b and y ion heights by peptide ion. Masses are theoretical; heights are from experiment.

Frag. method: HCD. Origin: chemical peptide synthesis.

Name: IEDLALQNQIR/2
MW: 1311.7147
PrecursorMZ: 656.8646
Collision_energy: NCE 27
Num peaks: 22
175.12 16 y1
243.13 45 b2
288.20 11 y2
358.16 84 b3
416.26 8 y3
421.75 2 y7(2+)
471.24 14 b4
478.29 3 y8(2+)
530.30 41 y4
535.80 3 y9(2+)
542.28 30 b5
600.32 3 y10(2+)
655.37 8 b6
658.36 68 y5
771.45 100 y6
783.42 4 b7
842.48 95 y7
897.47 1 b8
955.57 27 y8
1025.53 2 b9
1070.60 75 y9
1199.64 14 y10

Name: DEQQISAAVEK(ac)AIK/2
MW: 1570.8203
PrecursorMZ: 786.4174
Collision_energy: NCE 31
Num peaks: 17
147.11 5 y1
245.08 22 b2
260.20 4 y2
331.23 8 y3
373.14 26 b3
501.19 35 b4
501.34 13 y4
614.28 10 b5
630.38 16 y5
701.31 1 b6
729.45 16 y6
800.49 25 y7
843.38 2 b8
871.52 23 y8
958.56 100 y9
1071.64 36 y10
1199.70 13 y11

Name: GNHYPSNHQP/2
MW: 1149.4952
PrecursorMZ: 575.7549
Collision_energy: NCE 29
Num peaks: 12
116.07 6 y1
309.13 91 b3
381.19 7 y3
454.19 55 b8(2+)
472.19 52 b4
490.22 9 y8(2+)
518.22 100 b9(2+)
582.26 4 y5
679.32 64 y6
770.32 10 b7
842.38 22 y7
907.38 28 b8

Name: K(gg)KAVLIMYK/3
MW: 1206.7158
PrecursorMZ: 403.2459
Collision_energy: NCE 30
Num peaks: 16
147.11 49 y1
221.11 3 y3(2+)
277.65 12 y4(2+)
310.18 82 y2
371.24 7 b2
441.22 100 y3
442.28 8 b3
483.30 3 y8(2+)
541.35 28 b4
554.30 70 y4
654.43 20 b5
667.38 28 y5
766.45 6 y6
767.51 4 b6
837.49 22 y7
965.59 7 y8

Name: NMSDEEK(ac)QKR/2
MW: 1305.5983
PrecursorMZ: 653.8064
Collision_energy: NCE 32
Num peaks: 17
175.12 17 y1
246.09 29 b2
303.21 6 y2
333.12 7 b3
430.24 11 y6(2+)
431.27 11 y3
448.15 4 b4
487.75 10 y7(2+)
531.26 43 y8(2+)
577.19 2 b5
596.78 30 y9(2+)
601.38 16 y4
730.42 18 y5
859.46 22 y6
974.49 32 y7
1061.52 100 y8
1192.56 3 y9

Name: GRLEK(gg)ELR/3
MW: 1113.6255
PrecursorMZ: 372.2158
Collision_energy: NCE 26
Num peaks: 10
175.12 29 y1
214.13 14 b2
288.20 86 y2
327.21 17 b3
330.20 3 y4(2+)
349.70 5 b5(2+)
417.25 100 y3
456.26 41 b4
529.31 62 y7(2+)
659.38 5 y4

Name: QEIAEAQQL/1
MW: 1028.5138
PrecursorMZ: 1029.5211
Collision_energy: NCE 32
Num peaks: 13
132.10 5 y1
258.11 100 b2
260.16 24 y2
371.19 85 b3
388.22 7 y3
442.23 43 b4
459.26 3 y4
571.27 27 b5
588.30 1 y5
642.31 20 b6
659.34 8 y6
770.37 9 b7
898.43 3 b8

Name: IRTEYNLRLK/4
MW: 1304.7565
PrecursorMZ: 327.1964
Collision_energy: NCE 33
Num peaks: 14
147.11 39 y1
260.20 19 y2
265.19 10 y4(2+)
270.19 80 b2
322.22 17 y5(2+)
371.24 14 b3
403.75 8 y6(2+)
416.30 61 y3
500.28 34 b4
523.79 5 b8(2+)
529.38 100 y4
643.42 100 y5
777.39 8 b6
806.49 17 y6

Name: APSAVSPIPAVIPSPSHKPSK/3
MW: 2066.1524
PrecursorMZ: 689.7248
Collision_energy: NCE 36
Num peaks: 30
147.11 12 y1
169.10 47 b2
230.15 2 y4(2+)
234.14 6 y2
256.13 24 b3
327.17 17 b4
331.20 21 y3
342.20 4 y6(2+)
390.72 18 y7(2+)
426.23 20 b5
434.24 9 y8(2+)
459.29 16 y4
482.76 19 y9(2+)
513.27 13 b6
539.31 7 y10(2+)
596.35 8 y5
610.32 8 b7
624.36 3 y12(2+)
672.89 11 y13(2+)
683.38 7 y6
723.40 53 b8
780.44 37 y7
820.46 6 b9
867.47 14 y8
891.49 36 b10
964.52 100 y9
990.56 16 b11
1077.61 13 y10
1176.67 4 y11
1344.76 20 y13

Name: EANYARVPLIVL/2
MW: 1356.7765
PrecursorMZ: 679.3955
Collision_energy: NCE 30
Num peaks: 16
132.10 7 y1
201.09 5 b2
231.17 52 y2
315.13 6 b3
451.23 13 b8(2+)
507.77 20 b9(2+)
554.39 5 y5
564.31 21 b10(2+)
613.85 3 b11(2+)
705.33 5 b6
804.40 20 b7
809.56 5 y7
880.60 7 y8
1014.54 63 b9
1127.62 100 b10
1226.69 8 b11

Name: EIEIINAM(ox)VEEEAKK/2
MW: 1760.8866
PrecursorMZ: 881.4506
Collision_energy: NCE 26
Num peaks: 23
147.11 10 y1
243.13 33 b2
275.21 9 y2
346.24 9 y3
372.18 87 b3
475.29 8 y4
485.26 65 b4
582.78 7 y10(2+)
598.34 21 b5
604.33 12 y5
639.32 16 y11(2+)
695.87 33 y12(2+)
712.39 7 b6
733.37 12 y6
760.39 52 y13(2+)
783.42 7 b7
832.44 15 y7
979.48 24 y8
1050.51 30 y9
1164.56 100 y10
1277.64 70 y11
1390.72 12 y12
1519.77 3 y13